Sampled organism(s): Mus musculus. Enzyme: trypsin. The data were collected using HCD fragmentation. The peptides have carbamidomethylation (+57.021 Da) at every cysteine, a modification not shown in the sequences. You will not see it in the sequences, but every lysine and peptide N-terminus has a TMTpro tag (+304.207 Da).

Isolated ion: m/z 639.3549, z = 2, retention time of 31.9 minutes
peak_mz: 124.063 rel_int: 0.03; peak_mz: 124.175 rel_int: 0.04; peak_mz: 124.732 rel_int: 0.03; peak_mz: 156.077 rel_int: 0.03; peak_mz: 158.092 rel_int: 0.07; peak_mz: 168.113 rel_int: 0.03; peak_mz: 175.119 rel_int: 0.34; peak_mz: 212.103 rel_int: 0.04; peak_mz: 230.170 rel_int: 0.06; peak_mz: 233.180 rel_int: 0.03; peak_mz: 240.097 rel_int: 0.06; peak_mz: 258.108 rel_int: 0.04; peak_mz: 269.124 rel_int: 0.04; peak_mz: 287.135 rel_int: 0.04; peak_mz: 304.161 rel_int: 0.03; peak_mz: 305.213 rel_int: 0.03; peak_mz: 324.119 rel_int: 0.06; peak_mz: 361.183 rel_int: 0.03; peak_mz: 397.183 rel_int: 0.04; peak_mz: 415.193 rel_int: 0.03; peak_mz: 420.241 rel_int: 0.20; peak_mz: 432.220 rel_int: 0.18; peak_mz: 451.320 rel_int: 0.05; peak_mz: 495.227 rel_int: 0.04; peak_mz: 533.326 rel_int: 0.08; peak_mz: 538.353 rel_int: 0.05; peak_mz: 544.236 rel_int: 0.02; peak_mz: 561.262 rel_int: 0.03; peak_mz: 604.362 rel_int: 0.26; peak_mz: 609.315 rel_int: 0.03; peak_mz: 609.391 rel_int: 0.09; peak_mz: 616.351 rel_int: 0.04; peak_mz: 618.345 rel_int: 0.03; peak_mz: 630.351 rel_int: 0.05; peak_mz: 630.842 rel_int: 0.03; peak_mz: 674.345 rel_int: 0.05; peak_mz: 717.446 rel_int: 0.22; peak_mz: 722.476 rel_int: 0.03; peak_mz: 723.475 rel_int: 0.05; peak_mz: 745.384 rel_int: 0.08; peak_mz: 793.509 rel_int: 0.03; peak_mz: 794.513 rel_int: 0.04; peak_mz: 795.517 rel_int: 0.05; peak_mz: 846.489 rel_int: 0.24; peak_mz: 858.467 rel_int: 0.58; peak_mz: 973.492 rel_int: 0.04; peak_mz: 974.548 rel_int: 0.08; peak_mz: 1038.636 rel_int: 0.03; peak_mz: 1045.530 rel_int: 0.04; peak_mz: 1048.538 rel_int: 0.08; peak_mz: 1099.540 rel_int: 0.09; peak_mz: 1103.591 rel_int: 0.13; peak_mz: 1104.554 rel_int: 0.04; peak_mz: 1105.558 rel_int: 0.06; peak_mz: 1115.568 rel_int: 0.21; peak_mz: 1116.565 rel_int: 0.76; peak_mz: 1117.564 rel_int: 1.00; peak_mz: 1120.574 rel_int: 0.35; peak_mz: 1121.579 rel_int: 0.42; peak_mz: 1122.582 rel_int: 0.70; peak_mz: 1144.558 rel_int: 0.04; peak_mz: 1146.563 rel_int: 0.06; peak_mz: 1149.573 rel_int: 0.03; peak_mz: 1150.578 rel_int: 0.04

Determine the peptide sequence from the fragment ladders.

For the precursor at m/z 639.3549 in charge state 2+, the neutral mass is 1276.695 Da.

Reading the y ions from the C-terminus, with water plus a proton (19.018) as the start:
y1 175.119: +156.101 = R
y2 304.161: +129.042 = E
y3 432.220: +128.059 = Q
y4 561.262: +129.042 = E
y5 674.345: +113.083 = L/I
y6 745.384: +71.039 = A
y7 858.467: +113.083 = L/I
MH+ exceeds the last y ion by 419.24, corresponding to D with the terminal +304.21

b series from the N-terminal end, starting value H+ (1.007):
b1 420.241: +419.234 = D with the terminal +304.21
b2 533.326: +113.085 = L/I
b3 604.362: +71.036 = A
b4 717.446: +113.084 = L/I
b5 846.489: +129.043 = E
b6 974.548: +128.059 = Q
b7 1103.591: +129.043 = E
Step from the final b ion to the whole peptide (MH+ - H2O): 156.10 = R

The match is DIAIEQER (calculated mass 1276.695 Da). The masses do not tell L from I, so that choice is not read from the ladders.

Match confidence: secure, 99%
Labelled peaks: 175.119 y1 | 304.161 y2 | 432.220 y3 | 561.262 y4 | 674.345 y5 | 745.384 y6 | 858.467 y7 | 420.241 b1 | 533.326 b2 | 604.362 b3 | 717.446 b4 | 846.489 b5 | 974.548 b6 | 1103.591 b7 | 158.092 y1-NH3 | 287.135 y2-NH3 | 415.193 y3-NH3 | 544.236 y4-NH3 | 630.351 precursor-H2O^2 | 630.842 precursor-NH3^2 | 305.213 cleaved tag